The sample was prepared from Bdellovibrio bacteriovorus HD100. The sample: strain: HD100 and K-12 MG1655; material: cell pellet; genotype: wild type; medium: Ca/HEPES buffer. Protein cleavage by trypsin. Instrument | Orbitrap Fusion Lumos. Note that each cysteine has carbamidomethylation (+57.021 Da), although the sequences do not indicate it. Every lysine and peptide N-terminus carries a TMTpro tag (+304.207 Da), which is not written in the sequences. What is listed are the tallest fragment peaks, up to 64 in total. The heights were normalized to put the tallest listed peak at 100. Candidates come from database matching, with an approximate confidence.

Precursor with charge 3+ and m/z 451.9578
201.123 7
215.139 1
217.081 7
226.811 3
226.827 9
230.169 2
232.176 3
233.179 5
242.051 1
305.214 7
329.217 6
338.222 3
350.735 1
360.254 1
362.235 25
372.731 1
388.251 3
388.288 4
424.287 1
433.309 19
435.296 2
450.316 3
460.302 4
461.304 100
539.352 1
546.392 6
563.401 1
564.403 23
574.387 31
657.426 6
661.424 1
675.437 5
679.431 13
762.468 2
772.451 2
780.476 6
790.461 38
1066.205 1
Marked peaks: 215.139: int. IT, 217.081: int. TD, 305.214: tag ion, 362.235: b1, 433.309: a2, 461.304: b2, 546.392: a3, 564.403: y2, 574.387: b3, 657.426: b4-H2O, 661.424: y3-H2O, 675.437: b4, 679.431: y3, 762.468: y4-H2O, 772.451: b5-H2O, 780.476: y4, 790.461: b5
Best hit: GVITDIK
How sure: 0.99
PTMs: only the fixed ones
Molecular formula: C49[13C]14H110N10[15N]4O17
Matched intensity: 82%
Cleavages seen: 5 of 6
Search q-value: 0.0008
Source protein: Uncharacterized protein (Bd1184, Q6MNQ6)
Neutral mass: 1352.852 Da